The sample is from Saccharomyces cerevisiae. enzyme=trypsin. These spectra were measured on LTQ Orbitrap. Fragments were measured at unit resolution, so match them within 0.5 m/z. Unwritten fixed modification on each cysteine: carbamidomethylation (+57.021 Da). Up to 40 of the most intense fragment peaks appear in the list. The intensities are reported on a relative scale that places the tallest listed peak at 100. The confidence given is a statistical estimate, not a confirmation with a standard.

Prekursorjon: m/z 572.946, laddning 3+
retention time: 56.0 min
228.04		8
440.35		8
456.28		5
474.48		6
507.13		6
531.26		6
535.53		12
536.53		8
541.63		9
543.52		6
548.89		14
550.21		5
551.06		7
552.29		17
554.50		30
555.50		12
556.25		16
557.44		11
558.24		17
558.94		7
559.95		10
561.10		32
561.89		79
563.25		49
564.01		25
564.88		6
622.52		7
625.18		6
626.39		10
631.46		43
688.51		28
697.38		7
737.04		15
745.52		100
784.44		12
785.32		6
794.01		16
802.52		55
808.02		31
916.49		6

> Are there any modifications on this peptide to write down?
None to report.

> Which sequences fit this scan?
INNNISNYSAWHQR
Assignment confidence: 99%
Other candidates: none close

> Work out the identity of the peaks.
745.52 y12(2+), 802.52 y13(2+), 631.46 y10(2+), 688.51 y11(2+), 552.29 b5-NH3, 535.53 y13(3+), 784.44 y6, 626.39 y4, 440.35 y3, 228.04 b2, 697.38 y5, 622.52 y10-H2O(2+), 531.26 y8(2+), 916.49 b8-NH3, 474.48 y7(2+), 785.32 y6 13C, 456.28 b4

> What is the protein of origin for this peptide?
Geranylgeranyl transferase type-2 subunit alpha (BET4, Q00618), residues 175 to 188.

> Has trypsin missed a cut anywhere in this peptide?
None present.

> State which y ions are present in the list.
y3, y4, y5, y6, y7, y8, y10, y11, y12 and y13.

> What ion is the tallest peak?
The signal at m/z 745.52 is annotated y12(2+): the last 12 residues (NNISNYSAWHQR), charge 2+.